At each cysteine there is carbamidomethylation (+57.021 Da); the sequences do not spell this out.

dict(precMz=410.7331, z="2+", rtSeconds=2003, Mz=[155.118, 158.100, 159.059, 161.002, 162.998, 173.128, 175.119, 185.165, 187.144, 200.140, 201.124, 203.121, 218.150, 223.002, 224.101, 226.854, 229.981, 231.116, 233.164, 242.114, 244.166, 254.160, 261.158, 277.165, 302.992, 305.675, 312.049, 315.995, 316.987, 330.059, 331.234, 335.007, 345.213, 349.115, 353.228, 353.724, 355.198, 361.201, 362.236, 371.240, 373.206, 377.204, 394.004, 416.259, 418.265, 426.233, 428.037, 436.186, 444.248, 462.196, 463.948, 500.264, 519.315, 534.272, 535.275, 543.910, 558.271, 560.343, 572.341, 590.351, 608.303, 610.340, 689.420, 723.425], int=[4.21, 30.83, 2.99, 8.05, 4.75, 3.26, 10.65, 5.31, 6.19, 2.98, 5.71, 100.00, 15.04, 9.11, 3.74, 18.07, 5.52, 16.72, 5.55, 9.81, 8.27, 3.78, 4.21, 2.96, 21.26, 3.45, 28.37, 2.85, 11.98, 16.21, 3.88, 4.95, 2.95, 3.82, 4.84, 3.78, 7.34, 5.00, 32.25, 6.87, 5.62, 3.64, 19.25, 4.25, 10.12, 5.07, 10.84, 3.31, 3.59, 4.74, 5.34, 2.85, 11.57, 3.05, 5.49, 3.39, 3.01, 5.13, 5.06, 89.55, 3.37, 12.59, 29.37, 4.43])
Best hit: MVATSLAK
P(correct): 99%
Mods: none; Precursor mass error: -0.9 ppm; Explained intensity: 43%; Cleavages seen: 6 of 7; Source protein: Glycine--tRNA ligase beta subunit (glyS, P67031); Organism: Escherichia coli; Observed mass: 819.452 Da; Cleavage: one end was not made by the enzyme; Order not fixed by the main ion series: A7-K8
Annotation: {"218.150": "y2", "331.234": "y3", "418.265": "y4", "519.315": "y5", "590.351": "y6", "689.420": "y7", "345.213": "y7++", "231.116": "b2", "200.140": "y2-H2O", "201.124": "y2-NH3", "572.341": "y6-H2O", "203.121": "a2", "373.206": "int. ATSL"}

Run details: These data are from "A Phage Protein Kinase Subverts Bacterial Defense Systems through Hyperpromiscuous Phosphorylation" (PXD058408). The material is from Escherichia coli. The sample: material: cells. Digestion was done with trypsin. Peptide fragmentation: HCD.